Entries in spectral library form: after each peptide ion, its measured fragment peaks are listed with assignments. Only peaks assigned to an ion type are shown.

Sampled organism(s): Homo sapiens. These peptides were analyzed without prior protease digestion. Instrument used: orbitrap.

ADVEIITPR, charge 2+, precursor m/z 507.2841
(72.082,880) = Imm-V
(86.097,194) = Imm-L/I
(102.056,26) = Imm-E
(112.087,16) = Imm-R-NH3
(159.076,100) = a(2)
(175.120,87) = y(1)
(187.072,201) = b(2)
(187.108,100) = internal DV-CO
(197.128,21) = internal IT-H2O
(201.123,148) = internal VE-CO
(215.104,53) = internal DV
(215.139,76) = internal IT
(229.119,255) = internal VE
(243.135,42) = internal EI
(255.146,145) = y(2)-NH3
(258.145,70) = a(3)
(268.128,13) = b(3)-H2O
(272.172,209) = y(2)
(286.140,227) = b(3)
(342.203,44) = internal VEI
(344.144,57) = internal DVE
(356.192,27) = y(3)-NH3
(373.220,322) = y(3)
(387.189,56) = a(4)
(397.171,16) = b(4)-H2O
(415.182,208) = b(4)
(468.292,57) = y(4)-H2O
(486.303,833) = y(4)
(500.274,16) = a(5)
(528.268,47) = b(5)
(599.388,1000) = y(5)
(710.418,127) = y(6)-H2O
(728.431,985) = y(6)
(827.499,187) = y(7)
(942.523,36) = y(8)
ID confidence: 99%